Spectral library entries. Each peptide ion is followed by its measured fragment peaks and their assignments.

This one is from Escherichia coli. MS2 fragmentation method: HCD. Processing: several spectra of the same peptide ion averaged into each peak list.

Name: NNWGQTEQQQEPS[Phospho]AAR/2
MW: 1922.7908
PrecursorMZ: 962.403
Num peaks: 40
136.062 14
159.091 22 W immonium
175.119 16 y1
184.072 7
207.146 37
207.156 14
207.172 12
207.188 13
212.066 13 b2-NH3
229.093 44 b2
246.156 8 y2
301.186 12
303.215 9
317.193 7 y3
398.145 7 b3-NH3
415.172 19 b3
455.167 9 b4-NH3
472.193 8 b4
483.267 100 y5-H3PO4
501.277 14
581.243 11 y5
612.309 15 y6-H3PO4
730.410 6
740.368 11 y7-H3PO4
748.421 10
846.398 10
864.394 12
868.427 13 y8-H3PO4
898.495 6
904.443 18
979.462 8
996.485 15 y9-H3PO4
1125.528 15 y10-H3PO4
1226.575 33 y11-H3PO4
1324.550 7 y11
1354.630 6 y12-H3PO4
1393.648 8
1411.656 44 y13-H3PO4
1507.699 8
1509.633 8 y13
Est. probability: 99%